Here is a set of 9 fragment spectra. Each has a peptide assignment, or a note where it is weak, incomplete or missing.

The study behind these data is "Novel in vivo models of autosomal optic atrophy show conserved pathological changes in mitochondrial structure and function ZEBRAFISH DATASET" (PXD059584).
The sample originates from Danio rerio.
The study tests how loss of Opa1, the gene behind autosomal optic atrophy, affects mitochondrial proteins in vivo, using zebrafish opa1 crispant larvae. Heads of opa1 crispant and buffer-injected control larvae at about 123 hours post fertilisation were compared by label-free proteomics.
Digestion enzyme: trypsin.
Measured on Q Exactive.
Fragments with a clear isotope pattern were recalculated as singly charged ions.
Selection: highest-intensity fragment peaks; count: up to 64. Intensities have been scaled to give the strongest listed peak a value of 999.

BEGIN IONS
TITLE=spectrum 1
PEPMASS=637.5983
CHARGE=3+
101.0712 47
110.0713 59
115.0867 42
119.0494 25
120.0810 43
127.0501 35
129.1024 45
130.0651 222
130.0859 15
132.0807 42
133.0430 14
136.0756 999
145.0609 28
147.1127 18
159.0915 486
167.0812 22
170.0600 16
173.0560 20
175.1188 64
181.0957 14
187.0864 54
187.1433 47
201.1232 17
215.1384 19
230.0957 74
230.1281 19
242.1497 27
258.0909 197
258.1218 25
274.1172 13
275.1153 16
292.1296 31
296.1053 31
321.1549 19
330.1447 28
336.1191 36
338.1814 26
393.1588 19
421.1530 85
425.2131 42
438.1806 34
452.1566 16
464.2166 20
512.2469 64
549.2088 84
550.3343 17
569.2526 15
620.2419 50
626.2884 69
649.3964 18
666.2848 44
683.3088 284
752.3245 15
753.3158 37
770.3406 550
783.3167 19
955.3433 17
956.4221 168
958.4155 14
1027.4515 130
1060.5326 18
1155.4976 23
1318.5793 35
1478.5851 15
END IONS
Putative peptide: GDYPC[+57.0215]YQAWSGNSSYR
Probability correct: 0.99
Calculated mass: 1909.7690 Da; Precursor error: +2.1 ppm
Interpreted peaks:
mz,ion
101.07,Q immonium
133.04,C(cam) immonium
136.08,Y immonium
145.06,a2
159.09,W immonium
173.06,b2
175.12,y1
230.10,internal PC[+57.0215]-CO
230.13,internal AW-CO
258.09,internal PC[+57.0215]
258.12,internal AW
274.12,internal WS
292.13,internal YQ
321.15,y2-NH3
336.12,b3
338.18,y2
421.15,internal YPC[+57.0215]
425.21,y3
452.16,internal C[+57.0215]YQ
512.25,y4
549.21,internal PC[+57.0215]YQ
569.25,y10-H2O++
626.29,y5
666.28,y6-NH3
683.31,y6
752.32,y7-H2O
753.32,y7-NH3
770.34,y7
955.34,b8
956.42,y8
1027.45,y9
1155.50,y10
1318.58,y11
1478.59,y12

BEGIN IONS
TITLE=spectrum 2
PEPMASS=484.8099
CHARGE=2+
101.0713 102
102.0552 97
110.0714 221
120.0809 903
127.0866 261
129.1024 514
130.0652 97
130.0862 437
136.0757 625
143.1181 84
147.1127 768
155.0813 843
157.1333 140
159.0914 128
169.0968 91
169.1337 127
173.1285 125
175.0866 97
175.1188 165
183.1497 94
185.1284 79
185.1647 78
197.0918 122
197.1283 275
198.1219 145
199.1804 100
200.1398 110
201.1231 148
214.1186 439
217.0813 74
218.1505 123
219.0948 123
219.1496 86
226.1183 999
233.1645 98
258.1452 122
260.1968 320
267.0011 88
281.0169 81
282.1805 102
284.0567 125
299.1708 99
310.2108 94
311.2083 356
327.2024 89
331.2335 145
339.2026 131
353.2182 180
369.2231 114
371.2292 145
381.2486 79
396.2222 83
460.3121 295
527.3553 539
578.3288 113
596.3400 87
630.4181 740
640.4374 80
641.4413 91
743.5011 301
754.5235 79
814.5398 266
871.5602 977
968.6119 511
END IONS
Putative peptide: PGAIGISLIK
Probability correct: 0.90
Calculated mass: 967.6066 Da; Precursor error: -1.4 ppm
Interpreted peaks:
mz,ion
127.09,a2
129.10,y1-H2O
130.09,y1-NH3
147.11,y1
155.08,b2
157.13,internal AI-CO
173.13,internal IS-CO
185.13,internal AI
198.12,a3
201.12,internal IS
226.12,b3
258.15,internal GIS
260.20,y2
299.17,internal GAIG
311.21,a4
339.20,b4
371.23,internal IGIS
396.22,b5
460.31,y4
578.33,b7-H2O
596.34,b7
630.42,y6
743.50,y7
814.54,y8
871.56,y9
968.61,p

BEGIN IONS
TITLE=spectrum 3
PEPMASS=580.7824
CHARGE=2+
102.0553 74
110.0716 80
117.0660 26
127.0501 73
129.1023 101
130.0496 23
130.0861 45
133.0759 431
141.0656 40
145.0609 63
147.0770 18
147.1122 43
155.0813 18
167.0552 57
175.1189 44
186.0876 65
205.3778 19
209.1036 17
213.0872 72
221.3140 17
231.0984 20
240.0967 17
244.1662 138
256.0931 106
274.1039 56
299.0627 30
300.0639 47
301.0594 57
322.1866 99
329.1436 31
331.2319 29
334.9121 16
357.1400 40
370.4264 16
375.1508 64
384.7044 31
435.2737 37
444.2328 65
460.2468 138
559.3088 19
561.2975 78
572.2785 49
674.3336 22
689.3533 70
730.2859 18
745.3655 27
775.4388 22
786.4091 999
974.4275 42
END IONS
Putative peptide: GSETPGATPSTR
Probability correct: 0.99
Calculated mass: 1159.5469 Da; Precursor error: +2.9 ppm
Interpreted peaks:
mz,ion
102.06,E immonium
117.07,a2
127.05,b2-H2O
145.06,b2
155.08,internal PG
175.12,y1
213.09,internal ET-H2O
231.10,internal ET
256.09,b3-H2O
274.10,b3
357.14,b4-H2O
375.15,b4
384.70,y8-H2O++
444.23,y9++
460.25,y4
561.30,y5
689.35,y7
786.41,y8

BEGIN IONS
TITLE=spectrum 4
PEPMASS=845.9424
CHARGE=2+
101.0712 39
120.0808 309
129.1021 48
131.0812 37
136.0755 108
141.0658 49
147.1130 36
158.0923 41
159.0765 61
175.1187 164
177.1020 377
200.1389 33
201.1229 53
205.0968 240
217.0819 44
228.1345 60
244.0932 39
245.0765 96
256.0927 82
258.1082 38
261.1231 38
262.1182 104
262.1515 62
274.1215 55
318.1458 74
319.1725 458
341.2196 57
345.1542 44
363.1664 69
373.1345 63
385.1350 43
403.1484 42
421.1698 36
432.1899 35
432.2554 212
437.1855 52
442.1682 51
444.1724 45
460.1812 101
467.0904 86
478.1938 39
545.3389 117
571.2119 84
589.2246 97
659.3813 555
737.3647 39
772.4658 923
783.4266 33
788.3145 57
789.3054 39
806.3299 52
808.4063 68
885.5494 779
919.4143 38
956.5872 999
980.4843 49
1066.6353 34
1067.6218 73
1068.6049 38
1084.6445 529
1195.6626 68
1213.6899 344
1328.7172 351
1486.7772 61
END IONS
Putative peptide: GFGTDEQAIINLLGSR
Probability correct: 0.99
Calculated mass: 1689.8686 Da; Precursor error: +1.0 ppm
Interpreted peaks:
mz,ion
101.07,Q immonium
120.08,F immonium
131.08,internal GT-CO
141.07,internal GT-H2O
158.09,y1-NH3
159.08,internal GT
175.12,y1
177.10,a2
200.14,internal IN-CO
205.10,b2
217.08,internal TD
228.13,internal IN
245.08,internal DE
258.11,internal EQ
262.12,b3
262.15,y2
319.17,y3
341.22,internal IIN
345.15,b4-H2O
363.17,b4
373.13,internal DEQ
403.15,internal GTDE
421.17,internal FGTD
432.26,y4
444.17,internal DEQA
460.18,b5-H2O
478.19,b5
545.34,y5
589.22,b6-H2O
659.38,y6
772.47,y7
788.31,b8-H2O
789.31,b8-NH3
806.33,b8
885.55,y8
919.41,b9
956.59,y9
1066.64,y10-H2O
1067.62,y10-NH3
1084.64,y10
1213.69,y11
1328.72,y12
1486.78,y14

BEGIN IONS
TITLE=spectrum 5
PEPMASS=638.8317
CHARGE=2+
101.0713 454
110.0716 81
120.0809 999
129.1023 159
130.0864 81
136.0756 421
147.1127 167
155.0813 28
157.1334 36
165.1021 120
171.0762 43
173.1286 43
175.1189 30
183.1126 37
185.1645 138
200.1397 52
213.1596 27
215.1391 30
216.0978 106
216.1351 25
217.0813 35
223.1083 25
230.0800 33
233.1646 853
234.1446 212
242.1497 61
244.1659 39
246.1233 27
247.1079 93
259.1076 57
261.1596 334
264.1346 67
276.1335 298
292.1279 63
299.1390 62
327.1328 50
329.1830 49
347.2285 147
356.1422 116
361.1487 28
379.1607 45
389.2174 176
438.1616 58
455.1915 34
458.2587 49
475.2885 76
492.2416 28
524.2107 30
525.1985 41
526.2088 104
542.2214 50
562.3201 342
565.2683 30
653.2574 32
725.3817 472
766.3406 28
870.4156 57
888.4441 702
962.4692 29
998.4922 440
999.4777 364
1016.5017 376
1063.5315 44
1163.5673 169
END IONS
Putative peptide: IFQYYSQLSK
Probability correct: 0.99
Calculated mass: 1275.6499 Da; Precursor error: -0.9 ppm
Interpreted peaks:
mz,ion
101.07,Q immonium
120.08,F immonium
129.10,y1-H2O
130.09,y1-NH3
136.08,Y immonium
147.11,y1
216.10,internal SQ
216.14,y2-H2O
233.16,a2
234.14,y2
242.15,internal QL
261.16,b2
264.13,internal QY-CO
276.13,internal FQ
292.13,internal QY
299.14,internal YY-CO
327.13,internal YY
329.18,internal SQL
347.23,y3
361.15,internal YSQ-H2O
379.16,internal YSQ
389.22,b3
455.19,internal QYY
458.26,y4-NH3
475.29,y4
492.24,internal YSQL
542.22,internal QYYS
562.32,y5
725.38,y6
888.44,y7
998.49,y8-H2O
999.48,y8-NH3
1016.50,y8
1163.57,y9

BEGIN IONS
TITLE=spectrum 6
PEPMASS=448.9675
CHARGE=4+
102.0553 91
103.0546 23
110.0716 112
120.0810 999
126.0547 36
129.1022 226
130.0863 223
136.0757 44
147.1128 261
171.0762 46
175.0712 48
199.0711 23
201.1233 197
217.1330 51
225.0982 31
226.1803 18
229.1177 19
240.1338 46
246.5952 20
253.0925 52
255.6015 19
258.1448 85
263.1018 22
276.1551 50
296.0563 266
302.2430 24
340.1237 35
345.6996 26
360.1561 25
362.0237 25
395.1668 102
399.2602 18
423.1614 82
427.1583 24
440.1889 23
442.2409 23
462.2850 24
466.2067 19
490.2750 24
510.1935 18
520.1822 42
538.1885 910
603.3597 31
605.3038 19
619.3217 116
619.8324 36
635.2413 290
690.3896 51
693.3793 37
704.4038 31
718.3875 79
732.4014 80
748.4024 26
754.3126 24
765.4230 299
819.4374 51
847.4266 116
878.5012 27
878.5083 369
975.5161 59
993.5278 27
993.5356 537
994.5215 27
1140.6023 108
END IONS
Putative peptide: ESSHDPFDLGRYLEK
Probability correct: 0.99
Calculated mass: 1791.8428 Da; Precursor error: -1.0 ppm
Interpreted peaks:
mz,ion
102.06,a1
110.07,H immonium
120.08,F immonium
129.10,y1-H2O
130.09,y1-NH3
136.08,Y immonium
147.11,y1
175.07,internal SS
199.07,b2-H2O
201.12,internal DL-CO
225.10,internal SH
229.12,internal DL
253.09,internal HD
258.14,y2-H2O
263.10,internal FD
276.16,y2
340.12,internal SHD
345.70,y5-H2O++
360.16,internal DPF
423.16,b4-H2O
427.16,internal SSHD
442.24,internal DLGR
490.28,internal LGRY
538.19,b5-H2O
635.24,b6-H2O
690.39,y5-H2O
748.40,y6-NH3
765.42,y6
878.51,y7
975.52,y8-H2O
993.54,y8
1140.60,y9

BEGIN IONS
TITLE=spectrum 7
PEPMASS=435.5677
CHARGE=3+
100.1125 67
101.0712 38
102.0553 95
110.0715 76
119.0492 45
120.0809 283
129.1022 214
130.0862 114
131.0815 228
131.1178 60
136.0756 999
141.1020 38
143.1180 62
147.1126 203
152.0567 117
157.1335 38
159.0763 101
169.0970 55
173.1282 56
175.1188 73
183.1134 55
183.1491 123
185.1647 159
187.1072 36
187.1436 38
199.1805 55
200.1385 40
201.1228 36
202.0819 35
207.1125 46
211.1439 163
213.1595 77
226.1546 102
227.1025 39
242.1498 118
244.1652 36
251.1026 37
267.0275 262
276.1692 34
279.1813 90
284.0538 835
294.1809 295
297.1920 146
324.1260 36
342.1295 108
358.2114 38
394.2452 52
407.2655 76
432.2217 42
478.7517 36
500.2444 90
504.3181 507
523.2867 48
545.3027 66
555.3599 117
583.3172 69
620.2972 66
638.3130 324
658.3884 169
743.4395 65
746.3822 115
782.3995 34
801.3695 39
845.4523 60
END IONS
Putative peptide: KPAPEDYPLFK
Probability correct: 0.99
Calculated mass: 1303.6812 Da; Precursor error: +0.0 ppm
Interpreted peaks:
mz,ion
102.06,E immonium
120.08,F immonium
129.10,y1-H2O
130.09,y1-NH3
136.08,Y immonium
141.10,internal PA-CO
147.11,y1
169.10,internal PA
183.15,internal PL-CO
211.14,internal PL
226.15,b2
227.10,internal PE
276.17,y2-H2O
279.18,b3-H2O
294.18,y2
297.19,b3
342.13,internal PED
358.21,internal PLF
394.25,b4
407.27,y3
504.32,y4
523.29,b5
620.30,b6-H2O
638.31,b6
801.37,b7

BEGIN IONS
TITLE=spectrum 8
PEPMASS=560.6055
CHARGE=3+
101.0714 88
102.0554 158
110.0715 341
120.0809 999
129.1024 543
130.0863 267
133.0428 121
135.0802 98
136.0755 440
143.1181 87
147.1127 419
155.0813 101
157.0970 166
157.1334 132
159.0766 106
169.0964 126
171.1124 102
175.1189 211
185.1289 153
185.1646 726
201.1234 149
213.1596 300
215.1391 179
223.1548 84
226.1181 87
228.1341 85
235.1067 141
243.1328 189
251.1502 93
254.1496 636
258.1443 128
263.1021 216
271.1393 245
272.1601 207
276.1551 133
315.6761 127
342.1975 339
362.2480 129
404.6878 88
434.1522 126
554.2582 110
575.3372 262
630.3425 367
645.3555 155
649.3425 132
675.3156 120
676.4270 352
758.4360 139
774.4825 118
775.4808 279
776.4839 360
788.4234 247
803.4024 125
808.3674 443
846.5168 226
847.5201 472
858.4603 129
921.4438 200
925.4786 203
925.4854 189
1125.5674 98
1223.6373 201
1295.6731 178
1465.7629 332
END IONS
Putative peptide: VGEATETALC[+57.0215]C[+57.0215]LVEK
Probability correct: 0.90
Calculated mass: 1678.7906 Da; Precursor error: +2.4 ppm
Interpreted peaks:
mz,ion
102.06,E immonium
129.10,a2
130.09,y1-NH3
133.04,C(cam) immonium
147.11,y1
157.10,b2
258.14,a3
276.16,y2
404.69,y6++
808.37,y6
921.44,y7

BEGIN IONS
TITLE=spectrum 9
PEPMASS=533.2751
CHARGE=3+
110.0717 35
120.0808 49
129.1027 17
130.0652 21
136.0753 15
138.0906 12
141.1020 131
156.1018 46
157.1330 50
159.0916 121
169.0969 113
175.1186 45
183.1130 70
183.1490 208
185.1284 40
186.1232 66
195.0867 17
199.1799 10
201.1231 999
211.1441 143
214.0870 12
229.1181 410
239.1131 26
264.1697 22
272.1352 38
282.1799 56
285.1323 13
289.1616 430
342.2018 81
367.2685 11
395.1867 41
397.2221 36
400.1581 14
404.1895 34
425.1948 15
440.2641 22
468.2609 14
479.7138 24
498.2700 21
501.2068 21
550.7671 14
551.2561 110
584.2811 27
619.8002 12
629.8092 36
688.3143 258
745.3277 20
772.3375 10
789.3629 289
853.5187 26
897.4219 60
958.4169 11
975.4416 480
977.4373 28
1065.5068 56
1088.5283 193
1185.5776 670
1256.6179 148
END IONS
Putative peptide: DLIAPLWTHFDNR
Probability correct: 0.50
Runners-up: DIIAPLWTHFDNR, 0.50
These differ only by I and L, which have the same mass.
Interpreted peaks (top candidate):
mz,ion
110.07,H immonium
120.08,F immonium
141.10,internal AP-CO
157.13,internal IA-CO
159.09,W immonium
169.10,internal AP
175.12,y1
183.15,internal PL-CO
185.13,internal IA
201.12,a2
211.14,internal PL
229.12,b2
239.11,internal TH
272.14,y2-NH3
282.18,internal IAP
285.13,internal HF
289.16,y2
342.20,b3
395.19,y6++
397.22,internal PLW
400.16,internal HFD
404.19,y3
425.19,internal WTH
468.26,internal APLW
479.71,y7-NH3++
498.27,internal PLWT
501.21,internal THFD
551.26,y4
619.80,y10-H2O++
688.31,y5
772.34,y6-NH3
789.36,y6
958.42,y7-NH3
975.44,y7
1088.53,y8
1185.58,y9
1256.62,y10